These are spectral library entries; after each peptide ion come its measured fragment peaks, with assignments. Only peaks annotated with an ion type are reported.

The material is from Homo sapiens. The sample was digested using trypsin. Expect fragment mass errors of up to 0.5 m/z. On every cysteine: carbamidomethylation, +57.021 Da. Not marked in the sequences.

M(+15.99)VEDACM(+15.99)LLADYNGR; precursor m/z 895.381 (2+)
346.1;8 <y(3)>
376.2;6 <b(3)>
491.3;9 <b(4)>
509.2;37 <y(4)>
510.0;5 <y(4)+i>
624.3;77 <y(5)>
625.4;14 <y(5)+i>
695.3;100 <y(6)>
696.4;27 <y(6)+i>
722.3;6 <b(6)>
772.4;5 <y(13)^2>
790.5;5 <y(7)-18>
808.3;38 <y(7)>
809.5;7 <y(7)+i>
851.5;9 <b(7)-18>
886.6;8 <parent-18^2>
921.5;18 <y(8)>
922.5;5 <y(8)+i>
982.5;20 <b(8)>
983.4;5 <b(8)+i>
1068.6;15 <y(9)>
1077.5;11 <b(9)-18>
1095.5;81 <b(9)>
1096.5;16 <b(9)+i>
1166.5;54 <b(10)>
1167.7;15 <b(10)+i>
1228.7;29 <y(10)>
1229.7;26 <y(10)+i>
1281.6;19 <b(11)>
1299.8;13 <y(11)>
1300.7;5 <y(11)+i>
1414.9;16 <y(12)>
1444.6;10 <b(12)>
1445.8;10 <b(12)+i>
1543.8;22 <y(13)>
1544.9;16 <y(13)+i>
1558.8;14 <b(13)>
Reliability: 99%

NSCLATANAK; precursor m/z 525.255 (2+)
314.3;7 <y(3)-18>
362.1;15 <b(3)>
447.2;5 <a(4)>
475.1;16 <b(4)>
476.2;7 <b(4)+i>
504.2;29 <y(5)>
505.1;8 <y(5)+i>
516.5;100 <parent-18^2>
546.4;8 <b(5)>
575.3;41 <y(6)>
576.4;13 <y(6)+i>
688.5;30 <y(7)>
689.6;9 <y(7)+i>
848.5;19 <y(8)>
Reliability: 99%

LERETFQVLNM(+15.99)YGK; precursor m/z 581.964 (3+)
367.1;13 <y(3)>
371.3;20 <a(3) or y(6)^2>
399.1;9 <b(3)>
452.9;49 <b(7)^2>
484.8;26 <y(8)^2>
502.7;77 <b(8)^2>
514.4;17 <y(4)>
559.0;34 <b(9)^2>
628.3;79 <y(5)>
741.4;100 <y(6)>
742.4;36 <y(6)+i>
751.6;11 <y(12)^2>
771.2;12 <b(12)^2>
776.5;17 <b(6)>
840.5;47 <y(7)>
841.4;21 <y(7)+i>
904.5;19 <b(7)>
1003.5;12 <b(8)>
Reliability: 99%

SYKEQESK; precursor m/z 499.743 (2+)
147.1;3 <y(1)>
216.1;8 <y(2)-18>
223.2;83 <a(2)>
234.1;55 <y(2)>
251.0;10 <b(2)>
345.2;7 <y(3)-18>
363.2;6 <y(3)>
374.9;65 <y(6)^2>
379.3;4 <b(3)>
456.3;16 <y(7)^2>
473.2;13 <y(4)-18>
490.6;22 <parent-18^2>
491.3;46 <y(4)>
508.3;14 <b(4)>
509.3;5 <b(4)+i>
602.3;17 <y(5)-18>
603.2;5 <y(5)-18+i>
620.4;75 <y(5)>
621.3;20 <y(5)+i>
636.5;4 <b(5)>
730.5;9 <y(6)-18>
747.5;12 <b(6)-18>
748.5;100 <y(6)>
749.4;36 <y(6)+i>
765.4;63 <b(6)>
766.3;21 <b(6)+i>
852.5;11 <b(7)>
853.7;4 <b(7)+i>
Reliability: 99%